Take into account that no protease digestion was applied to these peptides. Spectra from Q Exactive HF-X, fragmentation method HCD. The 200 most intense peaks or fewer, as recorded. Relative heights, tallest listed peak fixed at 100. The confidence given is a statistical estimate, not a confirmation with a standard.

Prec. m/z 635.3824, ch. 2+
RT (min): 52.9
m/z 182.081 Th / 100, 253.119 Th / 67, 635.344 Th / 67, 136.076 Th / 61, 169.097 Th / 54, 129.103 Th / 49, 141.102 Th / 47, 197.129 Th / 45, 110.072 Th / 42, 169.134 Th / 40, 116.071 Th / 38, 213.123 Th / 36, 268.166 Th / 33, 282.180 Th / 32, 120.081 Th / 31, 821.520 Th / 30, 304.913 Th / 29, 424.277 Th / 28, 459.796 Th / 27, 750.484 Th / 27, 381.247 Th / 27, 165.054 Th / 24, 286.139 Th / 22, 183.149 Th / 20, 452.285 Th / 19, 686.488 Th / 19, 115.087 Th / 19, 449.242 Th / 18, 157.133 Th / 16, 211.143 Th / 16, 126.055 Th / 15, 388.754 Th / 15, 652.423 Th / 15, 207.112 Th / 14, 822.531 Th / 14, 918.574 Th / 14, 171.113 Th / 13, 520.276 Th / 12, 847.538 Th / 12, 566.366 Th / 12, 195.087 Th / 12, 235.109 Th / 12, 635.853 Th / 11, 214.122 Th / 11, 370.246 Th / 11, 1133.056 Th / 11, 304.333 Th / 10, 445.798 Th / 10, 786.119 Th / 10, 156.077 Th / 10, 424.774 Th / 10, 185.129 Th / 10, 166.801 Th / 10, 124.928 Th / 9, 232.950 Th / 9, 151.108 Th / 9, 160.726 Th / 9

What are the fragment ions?
Imm-Y at 136.076; a2 at 141.102; b2 at 169.097; int PV-CO at 169.134; int VA at 171.113; y1 at 182.081; int PL-CO at 183.149; int PV at 197.129; int PL at 211.143; y2-H2O at 235.109; y2 at 253.119; int VAP at 268.166; b3 at 282.180; int VAKA at 370.246; b4 at 381.247; y4 at 449.242; b5 at 452.285; b10++ at 459.796; y5 at 520.276; b8 at 750.484; b9 at 821.520; b10 at 918.574

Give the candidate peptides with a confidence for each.
APLVAKAVAPVAY
Posterior probability: 99%
Close rivals: none in contention

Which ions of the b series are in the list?
b2, b3, b4, b5, b8, b9 and b10.